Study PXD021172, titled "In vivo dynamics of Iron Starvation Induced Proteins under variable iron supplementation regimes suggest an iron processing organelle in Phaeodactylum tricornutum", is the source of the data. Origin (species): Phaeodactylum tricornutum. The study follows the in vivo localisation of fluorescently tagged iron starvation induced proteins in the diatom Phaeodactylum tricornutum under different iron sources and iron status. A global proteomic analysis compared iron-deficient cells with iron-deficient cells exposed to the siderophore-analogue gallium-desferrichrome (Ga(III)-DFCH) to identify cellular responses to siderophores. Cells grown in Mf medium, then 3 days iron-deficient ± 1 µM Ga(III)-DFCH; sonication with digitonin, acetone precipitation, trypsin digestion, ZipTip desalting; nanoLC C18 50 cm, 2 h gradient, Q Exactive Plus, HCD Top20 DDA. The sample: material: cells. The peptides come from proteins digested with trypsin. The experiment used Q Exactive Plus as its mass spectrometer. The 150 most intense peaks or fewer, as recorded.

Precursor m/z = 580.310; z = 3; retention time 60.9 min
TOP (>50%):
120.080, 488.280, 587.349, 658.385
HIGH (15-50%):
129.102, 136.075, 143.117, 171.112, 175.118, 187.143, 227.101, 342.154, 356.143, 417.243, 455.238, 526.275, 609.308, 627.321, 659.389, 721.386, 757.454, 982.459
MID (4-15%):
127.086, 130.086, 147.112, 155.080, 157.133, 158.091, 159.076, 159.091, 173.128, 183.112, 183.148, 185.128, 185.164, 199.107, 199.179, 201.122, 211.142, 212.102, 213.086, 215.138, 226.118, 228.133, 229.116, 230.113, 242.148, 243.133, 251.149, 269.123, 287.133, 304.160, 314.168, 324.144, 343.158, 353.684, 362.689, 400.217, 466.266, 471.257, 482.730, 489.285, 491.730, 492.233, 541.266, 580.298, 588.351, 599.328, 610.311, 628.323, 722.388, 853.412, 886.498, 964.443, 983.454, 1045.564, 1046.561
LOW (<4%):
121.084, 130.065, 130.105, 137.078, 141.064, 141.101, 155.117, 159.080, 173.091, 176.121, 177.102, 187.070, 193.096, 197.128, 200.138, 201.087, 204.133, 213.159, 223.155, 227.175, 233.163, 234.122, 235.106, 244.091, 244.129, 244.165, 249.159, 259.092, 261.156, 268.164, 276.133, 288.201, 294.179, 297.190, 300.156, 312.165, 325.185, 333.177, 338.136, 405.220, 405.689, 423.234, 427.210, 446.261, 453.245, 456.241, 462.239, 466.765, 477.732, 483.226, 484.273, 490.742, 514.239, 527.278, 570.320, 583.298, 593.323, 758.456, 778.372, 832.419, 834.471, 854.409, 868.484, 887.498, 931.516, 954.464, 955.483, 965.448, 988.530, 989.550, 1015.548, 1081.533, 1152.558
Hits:
1. GFHIATPEEVAVALER, 0.99
Mods: none
Elemental formula: C78H123N21O24
Calculated mass: 1737.9050 Da
Bond coverage: 13 of 15
Neutral mass: 1737.908 Da
Order not shown by the fragments: G1-H3
Fragment annotation:
mz,ion
120.080,Imm-F
121.084,Imm-F isotope
143.117,int(VA-28)
155.080,int(AT-18)
157.133,int(IA-28)
158.091,y1-17
171.112,int(VA)
173.091,int(AT)
175.118,y1
176.121,y1 isotope
177.102,a2
185.128,int(IA)
199.107,int(TP)
201.122,int(EV-28)
215.138,int(LE-28)
223.155,int(HI-28)
227.101,int(PE)
229.116,int(EV)
242.148,int(AVA)
243.133,int(LE)
251.149,int(HI)
259.092,int(EE)
287.133,y2-17
294.179,y5^2
300.156,int(EVA)
304.160,y2
314.168,b6^2
324.144,b3-18
338.136,int(PEE-18)
342.154,b3
343.158,b3 isotope
353.684,b7-18^2
356.143,int(PEE)
362.689,b7^2
400.217,y3-17
417.243,y3
423.234,int(HIAT)
427.210,b8^2
455.238,b4
456.241,b4 isotope
471.257,y4-17
482.730,b9-18^2
488.280,y4
489.285,y4 isotope
491.730,b9^2
492.233,b9^2 isotope
526.275,b5
527.278,b5 isotope
541.266,b10^2
570.320,y5-17
587.349,y5
588.351,y5 isotope
599.328,a6
609.308,b6-18
610.311,b6-18 isotope
627.321,b6
628.323,b6 isotope
658.385,y6
659.389,y6 isotope
757.454,y7
758.456,y7 isotope
853.412,b8
854.409,b8 isotope
868.484,y8-18
886.498,y8
887.498,y8 isotope
954.464,a9
964.443,b9-18
965.448,b9-18 isotope
982.459,b9
983.454,b9 isotope
1081.533,b10
1152.558,b11